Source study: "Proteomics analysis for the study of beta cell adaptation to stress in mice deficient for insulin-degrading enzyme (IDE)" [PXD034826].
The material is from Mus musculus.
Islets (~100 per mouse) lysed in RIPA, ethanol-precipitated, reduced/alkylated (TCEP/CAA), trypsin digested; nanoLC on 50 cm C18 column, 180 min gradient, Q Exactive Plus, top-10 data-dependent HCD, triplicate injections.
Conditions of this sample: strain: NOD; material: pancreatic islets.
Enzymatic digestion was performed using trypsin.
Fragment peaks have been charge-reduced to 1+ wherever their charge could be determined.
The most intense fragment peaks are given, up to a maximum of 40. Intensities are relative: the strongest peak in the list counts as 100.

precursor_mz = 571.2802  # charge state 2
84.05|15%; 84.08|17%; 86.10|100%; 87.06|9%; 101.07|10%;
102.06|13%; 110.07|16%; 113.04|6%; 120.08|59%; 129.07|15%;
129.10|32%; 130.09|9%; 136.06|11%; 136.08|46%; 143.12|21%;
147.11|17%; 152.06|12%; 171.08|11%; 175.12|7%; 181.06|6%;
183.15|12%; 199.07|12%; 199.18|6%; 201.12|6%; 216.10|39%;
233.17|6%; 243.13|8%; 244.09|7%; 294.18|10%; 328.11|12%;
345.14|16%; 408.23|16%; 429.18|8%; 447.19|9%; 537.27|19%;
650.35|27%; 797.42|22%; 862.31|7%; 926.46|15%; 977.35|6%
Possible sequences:
1. TNEFLENFK [secure, 99%]
PTMs: none; Error: +0.6 ppm; Organism: Mus musculus; Precursor neutral mass: 1140.546 Da; Stretches of unproven order: T1-N2
Annotation: y1 147.11 | y2 294.18 | y3 408.23 | y4 537.27 | y5 650.35 | y6 797.42 | y7 926.46 | b2 216.10 | b3 345.14 | y1-18 129.10 | y1-17 130.09 | b2-17 199.07 | b3-17 328.11 | int(LE) 243.13 | int(NE) 244.09 | immonium E-18 84.05 | immonium K-17 84.08 | immonium L/I 86.10 | immonium N 87.06 | immonium E 102.06 | immonium F 120.08